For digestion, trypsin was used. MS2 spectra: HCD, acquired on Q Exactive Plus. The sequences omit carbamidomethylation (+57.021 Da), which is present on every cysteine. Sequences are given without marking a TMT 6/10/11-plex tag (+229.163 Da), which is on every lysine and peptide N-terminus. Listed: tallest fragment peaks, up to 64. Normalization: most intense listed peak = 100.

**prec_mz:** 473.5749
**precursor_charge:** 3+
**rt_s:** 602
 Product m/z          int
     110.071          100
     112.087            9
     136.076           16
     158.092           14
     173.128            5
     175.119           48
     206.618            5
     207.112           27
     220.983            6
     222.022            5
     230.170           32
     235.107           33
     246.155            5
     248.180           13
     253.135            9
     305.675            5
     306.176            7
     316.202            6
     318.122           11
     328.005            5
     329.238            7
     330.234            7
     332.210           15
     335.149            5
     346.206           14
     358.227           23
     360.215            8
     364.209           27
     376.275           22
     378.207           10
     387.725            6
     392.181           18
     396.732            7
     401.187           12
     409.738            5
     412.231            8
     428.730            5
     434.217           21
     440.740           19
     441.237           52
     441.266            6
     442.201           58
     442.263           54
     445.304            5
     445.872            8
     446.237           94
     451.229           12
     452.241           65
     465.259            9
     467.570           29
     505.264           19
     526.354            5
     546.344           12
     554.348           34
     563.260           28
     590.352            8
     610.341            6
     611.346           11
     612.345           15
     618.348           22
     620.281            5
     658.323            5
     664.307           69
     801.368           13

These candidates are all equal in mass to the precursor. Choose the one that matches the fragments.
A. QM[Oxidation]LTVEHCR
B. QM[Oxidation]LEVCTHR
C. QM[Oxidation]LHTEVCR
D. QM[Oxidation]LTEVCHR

The answer is C. Ion types: b and y; matched: 7 for A, 7 for B, 12 for C and 6 for D.

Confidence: 99%
Ions assigned: 110.071 [imm. H] | 664.307 [y5] | 452.241 [p-CH4SO^3+] | 175.119 [y1] | 554.348 [b3-CH4SO] | 230.170 [tag ion] | 467.570 [p-H2O^3+] | 563.260 [y4] | 358.227 [b1] | 618.348 [b3] | 434.217 [y3] | 505.264 [b2] | 392.181 [y6-H2O^2+] | 158.092 [y1-NH3] | 801.368 [y6] | 401.187 [y6^2+] | 318.122 [y2-NH3] | 378.207 [b4^2+] | 112.087 [imm. R-NH3] | 590.352 [a3] | 330.234 [a1] | 441.266 [b2-CH4SO] | 428.730 [b5^2+] | 335.149 [y2]